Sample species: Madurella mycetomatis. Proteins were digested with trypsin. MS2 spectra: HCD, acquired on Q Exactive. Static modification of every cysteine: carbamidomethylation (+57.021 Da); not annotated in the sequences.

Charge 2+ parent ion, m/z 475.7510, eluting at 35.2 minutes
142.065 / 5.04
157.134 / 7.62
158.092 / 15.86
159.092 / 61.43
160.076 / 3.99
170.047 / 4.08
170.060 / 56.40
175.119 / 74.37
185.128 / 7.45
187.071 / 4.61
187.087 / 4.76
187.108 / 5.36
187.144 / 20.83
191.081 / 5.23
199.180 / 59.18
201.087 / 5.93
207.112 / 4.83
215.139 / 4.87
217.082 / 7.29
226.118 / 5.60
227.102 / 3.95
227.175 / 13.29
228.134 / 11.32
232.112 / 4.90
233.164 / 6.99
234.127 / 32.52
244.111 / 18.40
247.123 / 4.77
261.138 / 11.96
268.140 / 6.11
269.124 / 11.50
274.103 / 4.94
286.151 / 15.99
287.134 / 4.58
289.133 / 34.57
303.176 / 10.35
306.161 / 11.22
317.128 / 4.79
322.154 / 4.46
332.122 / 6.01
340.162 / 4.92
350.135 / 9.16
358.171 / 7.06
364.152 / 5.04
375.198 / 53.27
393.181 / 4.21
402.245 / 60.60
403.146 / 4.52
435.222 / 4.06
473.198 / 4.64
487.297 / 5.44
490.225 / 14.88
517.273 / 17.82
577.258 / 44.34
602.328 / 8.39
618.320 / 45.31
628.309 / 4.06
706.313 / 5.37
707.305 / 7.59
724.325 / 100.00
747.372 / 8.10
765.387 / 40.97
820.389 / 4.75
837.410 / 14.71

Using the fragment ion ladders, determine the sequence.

The precursor m/z of 475.7510 at charge 2+ translates to a neutral mass of 949.487 Da.

For the y series, read from the C-terminus and start from water plus a proton (19.018):
y1 175.119: +156.101 = R
y3 375.198: +200.079 = a gap that fits A + E (order open)
y4 490.225: +115.027 = D
y5 577.258: +87.033 = S
y6 724.325: +147.067 = F
y7 837.410: +113.085 = L/I
Taking the last y ion from MH+ leaves 113.08 = L/I

Result: LLFSD[200.079]R, incomplete where a mass is shown. L stands for leucine or isoleucine, which have the same mass.

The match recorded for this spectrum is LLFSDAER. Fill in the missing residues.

- AE: calculated 200.080, observed 200.079
Whole peptide: calculated 949.487 Da, measured 949.487.

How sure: 99%
Assigned peaks:
m/z 175.119: y1+
m/z 375.198: y3+
m/z 490.225: y4+
m/z 577.258: y5+
m/z 289.133: y5++
m/z 724.325: y6+
m/z 837.410: y7+
m/z 227.175: b2+
m/z 158.092: y1-NH3+
m/z 286.151: y2-H2O+
m/z 287.134: y2-NH3+
m/z 358.171: y3-NH3+
m/z 473.198: y4-NH3+
m/z 706.313: y6-H2O+
m/z 707.305: y6-NH3+
m/z 820.389: y7-NH3+
m/z 199.180: a2+
m/z 187.071: int DA
m/z 201.087: int AE
m/z 274.103: int SDA
m/z 332.122: int FSD-H2O
m/z 350.135: int FSD
m/z 403.146: int SDAE